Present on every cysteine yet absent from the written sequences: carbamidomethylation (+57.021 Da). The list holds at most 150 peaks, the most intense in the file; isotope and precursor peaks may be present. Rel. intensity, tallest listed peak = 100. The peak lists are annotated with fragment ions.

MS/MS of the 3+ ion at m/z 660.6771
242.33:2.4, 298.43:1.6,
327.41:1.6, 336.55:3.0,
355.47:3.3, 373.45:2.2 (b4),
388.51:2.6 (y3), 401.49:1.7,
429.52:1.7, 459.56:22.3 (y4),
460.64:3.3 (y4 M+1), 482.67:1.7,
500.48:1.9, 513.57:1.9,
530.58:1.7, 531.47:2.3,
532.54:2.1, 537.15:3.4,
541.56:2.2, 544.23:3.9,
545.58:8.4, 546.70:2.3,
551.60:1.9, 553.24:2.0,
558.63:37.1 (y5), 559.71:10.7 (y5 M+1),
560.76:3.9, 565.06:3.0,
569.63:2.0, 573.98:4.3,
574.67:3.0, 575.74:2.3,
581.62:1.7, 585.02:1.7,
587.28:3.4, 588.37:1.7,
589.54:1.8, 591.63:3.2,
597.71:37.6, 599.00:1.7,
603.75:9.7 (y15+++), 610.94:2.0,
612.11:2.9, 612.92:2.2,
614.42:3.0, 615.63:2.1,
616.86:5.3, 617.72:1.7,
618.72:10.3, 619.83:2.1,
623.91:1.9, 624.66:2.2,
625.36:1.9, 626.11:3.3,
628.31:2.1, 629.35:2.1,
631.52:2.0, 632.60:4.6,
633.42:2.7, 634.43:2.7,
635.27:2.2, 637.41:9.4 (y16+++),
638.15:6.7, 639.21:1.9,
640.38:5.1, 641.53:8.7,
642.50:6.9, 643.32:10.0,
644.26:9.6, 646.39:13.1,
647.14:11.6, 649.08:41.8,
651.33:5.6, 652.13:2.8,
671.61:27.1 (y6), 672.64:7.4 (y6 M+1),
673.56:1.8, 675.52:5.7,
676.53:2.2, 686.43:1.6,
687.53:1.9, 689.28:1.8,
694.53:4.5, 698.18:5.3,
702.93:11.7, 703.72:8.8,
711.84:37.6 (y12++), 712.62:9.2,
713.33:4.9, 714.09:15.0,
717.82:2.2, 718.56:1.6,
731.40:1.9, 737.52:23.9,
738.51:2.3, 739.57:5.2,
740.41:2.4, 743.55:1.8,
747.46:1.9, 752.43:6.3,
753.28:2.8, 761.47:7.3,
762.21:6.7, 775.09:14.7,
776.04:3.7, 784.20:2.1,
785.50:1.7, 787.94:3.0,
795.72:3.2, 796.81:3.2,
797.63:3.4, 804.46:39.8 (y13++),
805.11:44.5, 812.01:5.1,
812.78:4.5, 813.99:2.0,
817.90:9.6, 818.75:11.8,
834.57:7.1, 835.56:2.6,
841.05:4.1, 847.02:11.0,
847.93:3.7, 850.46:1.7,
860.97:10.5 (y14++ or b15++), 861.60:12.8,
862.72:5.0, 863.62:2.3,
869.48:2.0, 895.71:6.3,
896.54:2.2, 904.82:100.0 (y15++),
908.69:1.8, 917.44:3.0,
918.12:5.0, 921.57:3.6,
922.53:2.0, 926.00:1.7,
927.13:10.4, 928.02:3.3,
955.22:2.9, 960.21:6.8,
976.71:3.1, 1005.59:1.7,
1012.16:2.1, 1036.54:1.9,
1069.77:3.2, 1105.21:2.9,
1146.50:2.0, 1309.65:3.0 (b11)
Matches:
1. ATSLWNDRDSYLVAQIK [99%]
Modifications: none | Backbone bonds with an ion: 8 of 16 | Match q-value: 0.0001 | From protein: RNA helicase (CHLRE_03g158750v5, A0A2K3DW82) | Organism: Chlamydomonas reinhardtii | Measured neutral mass: 1979.009 Da

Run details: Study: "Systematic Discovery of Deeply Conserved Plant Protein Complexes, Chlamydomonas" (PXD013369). Sample species: Chlamydomonas reinhardtii. Recorded for this sample: run type: fraction series; material: whole cells; fraction: 50. Protease: trypsin. The data were collected using CID fragmentation. Expect fragment mass errors of up to 0.5 m/z.